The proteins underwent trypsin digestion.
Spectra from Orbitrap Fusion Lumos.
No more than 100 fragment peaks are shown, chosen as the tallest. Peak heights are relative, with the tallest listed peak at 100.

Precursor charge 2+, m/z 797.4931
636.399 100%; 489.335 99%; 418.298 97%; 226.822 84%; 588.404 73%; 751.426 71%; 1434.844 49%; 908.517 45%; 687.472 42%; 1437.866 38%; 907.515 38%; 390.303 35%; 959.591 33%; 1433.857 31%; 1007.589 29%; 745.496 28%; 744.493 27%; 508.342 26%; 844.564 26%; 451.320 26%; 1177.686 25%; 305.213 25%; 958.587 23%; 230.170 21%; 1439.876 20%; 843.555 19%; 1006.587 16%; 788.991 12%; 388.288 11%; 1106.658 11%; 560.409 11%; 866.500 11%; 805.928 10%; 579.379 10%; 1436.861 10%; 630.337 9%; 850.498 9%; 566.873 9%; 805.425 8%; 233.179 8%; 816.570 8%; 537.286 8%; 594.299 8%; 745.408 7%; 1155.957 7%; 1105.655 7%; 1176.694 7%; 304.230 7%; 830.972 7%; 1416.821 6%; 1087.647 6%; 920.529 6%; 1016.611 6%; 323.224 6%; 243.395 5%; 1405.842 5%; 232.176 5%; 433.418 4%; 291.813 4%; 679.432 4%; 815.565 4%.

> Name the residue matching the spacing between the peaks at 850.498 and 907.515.
The two peaks differ by 57.017; this matches glycine (G), residue mass 57.021.

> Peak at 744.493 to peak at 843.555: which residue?
The gap equals 99.062 and corresponds to valine (V), which has a residue mass of 99.068.

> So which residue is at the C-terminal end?
K (lysine).

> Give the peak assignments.
451.320 is y1 +K[TMTpro]; 508.342 is y2 +G; 579.379 is y3 +A; 636.399 is y4 +G; 751.426 is y5 +N[Deamidated]; 850.498 is y6 +V; 907.515 is y7 +G; 1006.587 is y8 +V; 1105.655 is y9 +V; 1176.694 is y10 +A; 418.298 is b1 +[TMTpro]-I; 489.335 is b2 +A; 588.404 is b3 +V; 687.472 is b4 +V; 744.493 is b5 +G; 843.555 is b6 +V; 958.587 is b7 +N[Deamidated]; 390.303 is a1; 560.409 is a3; 815.565 is a6; 305.213 is intact tag

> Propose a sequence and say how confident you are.
[TMTpro]-IAVVGVN[Deamidated]GAGK[TMTpro] [99%]

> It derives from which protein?
ABC transporter, ATP-binding protein (Bd1414, Q6MN48), residues 359 to 369.

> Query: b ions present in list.
b1, b2, b3, b4, b5, b6 and b7.

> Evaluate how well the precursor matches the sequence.
With a calculated m/z of 797.4946, the error comes to -1.9 ppm.

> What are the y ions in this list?
y1, y2, y3, y4, y5, y6, y7, y8, y9 and y10.